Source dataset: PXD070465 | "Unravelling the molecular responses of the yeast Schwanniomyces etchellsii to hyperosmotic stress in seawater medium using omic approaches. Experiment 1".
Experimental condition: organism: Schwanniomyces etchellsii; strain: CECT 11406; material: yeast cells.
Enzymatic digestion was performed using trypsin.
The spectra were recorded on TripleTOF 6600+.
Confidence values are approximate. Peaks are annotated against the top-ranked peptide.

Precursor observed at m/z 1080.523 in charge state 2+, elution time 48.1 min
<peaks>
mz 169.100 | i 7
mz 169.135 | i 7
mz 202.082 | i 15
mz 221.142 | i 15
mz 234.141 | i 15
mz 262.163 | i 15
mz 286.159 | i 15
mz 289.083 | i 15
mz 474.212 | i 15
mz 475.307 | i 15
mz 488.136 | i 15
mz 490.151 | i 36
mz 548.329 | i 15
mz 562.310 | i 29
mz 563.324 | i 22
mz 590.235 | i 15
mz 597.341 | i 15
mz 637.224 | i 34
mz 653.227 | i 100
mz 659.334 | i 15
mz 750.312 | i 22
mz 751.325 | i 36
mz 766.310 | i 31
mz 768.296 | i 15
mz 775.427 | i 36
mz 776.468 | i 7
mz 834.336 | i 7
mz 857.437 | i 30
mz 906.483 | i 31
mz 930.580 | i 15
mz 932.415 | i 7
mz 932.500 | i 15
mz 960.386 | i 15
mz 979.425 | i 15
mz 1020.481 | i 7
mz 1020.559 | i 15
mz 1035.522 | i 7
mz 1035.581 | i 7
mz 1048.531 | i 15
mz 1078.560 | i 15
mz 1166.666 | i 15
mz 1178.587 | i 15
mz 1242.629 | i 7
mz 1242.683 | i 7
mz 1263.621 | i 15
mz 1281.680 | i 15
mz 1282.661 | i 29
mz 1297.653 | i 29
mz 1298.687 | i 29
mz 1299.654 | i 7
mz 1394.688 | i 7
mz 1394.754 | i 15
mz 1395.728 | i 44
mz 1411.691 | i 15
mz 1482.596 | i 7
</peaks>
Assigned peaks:
m/z 234.14: y2 +SK
m/z 562.31: y6
m/z 775.43: y9 +GGV
m/z 1035.52: y11 +LM(ox)
m/z 1297.65: y13 +DF
m/z 289.08: b2 +(ac)-MD
m/z 490.15: b4 +SN
m/z 637.22: b5 +F
m/z 750.31: b6 +L
m/z 1482.60: b13-NH3
Candidates, best first:
* (ac)-MDSNFLIDFLM(ox)GGVSAAVSK [90%]
Calculated mass: 2159.0279 Da
Share of listed intensity explained: 22%
Cleavages seen: 9 of 19
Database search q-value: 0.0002
Neutral mass: 2159.031 Da